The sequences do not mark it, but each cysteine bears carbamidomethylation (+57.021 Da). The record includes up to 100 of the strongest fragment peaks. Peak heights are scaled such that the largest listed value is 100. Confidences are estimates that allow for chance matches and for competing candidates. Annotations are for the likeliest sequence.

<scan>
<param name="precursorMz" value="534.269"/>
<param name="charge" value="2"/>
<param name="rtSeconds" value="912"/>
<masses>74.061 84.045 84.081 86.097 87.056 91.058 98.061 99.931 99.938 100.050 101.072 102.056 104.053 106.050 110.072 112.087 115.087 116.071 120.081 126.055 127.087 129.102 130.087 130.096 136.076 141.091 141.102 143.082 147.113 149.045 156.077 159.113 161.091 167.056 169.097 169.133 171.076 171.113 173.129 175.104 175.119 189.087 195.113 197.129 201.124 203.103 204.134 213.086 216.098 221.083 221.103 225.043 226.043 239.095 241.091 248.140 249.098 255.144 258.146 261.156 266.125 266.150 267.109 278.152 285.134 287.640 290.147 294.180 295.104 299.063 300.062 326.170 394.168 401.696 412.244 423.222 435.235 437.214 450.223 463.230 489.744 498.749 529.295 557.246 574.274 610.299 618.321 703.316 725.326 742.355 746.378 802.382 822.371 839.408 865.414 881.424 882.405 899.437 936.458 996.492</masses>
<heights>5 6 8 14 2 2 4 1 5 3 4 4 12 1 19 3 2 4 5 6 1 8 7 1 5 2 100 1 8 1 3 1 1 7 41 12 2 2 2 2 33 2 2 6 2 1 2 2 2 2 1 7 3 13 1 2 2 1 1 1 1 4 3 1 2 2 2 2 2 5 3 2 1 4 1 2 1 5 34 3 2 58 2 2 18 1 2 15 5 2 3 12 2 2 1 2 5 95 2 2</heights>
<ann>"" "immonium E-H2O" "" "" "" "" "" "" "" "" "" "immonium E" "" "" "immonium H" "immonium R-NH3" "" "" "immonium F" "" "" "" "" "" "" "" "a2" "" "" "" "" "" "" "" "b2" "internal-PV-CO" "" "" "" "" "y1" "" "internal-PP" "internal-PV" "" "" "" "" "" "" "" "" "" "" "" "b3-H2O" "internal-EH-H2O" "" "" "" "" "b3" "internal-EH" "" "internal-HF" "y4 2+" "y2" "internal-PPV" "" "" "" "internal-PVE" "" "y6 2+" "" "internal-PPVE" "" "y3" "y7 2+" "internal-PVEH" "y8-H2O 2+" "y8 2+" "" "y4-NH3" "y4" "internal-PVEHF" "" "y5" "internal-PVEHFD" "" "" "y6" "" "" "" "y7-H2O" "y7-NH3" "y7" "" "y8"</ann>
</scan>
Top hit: APPVEHFDR (firm)
Modifications: none | Calculated monoisotopic mass: 1066.5196 Da | Bond coverage: 8 of 8 | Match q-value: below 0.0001 | Neutral mass: 1066.523 Da | Order not fixed by the main ion series: none

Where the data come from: The protease here was trypsin. Dissociation method: HCD.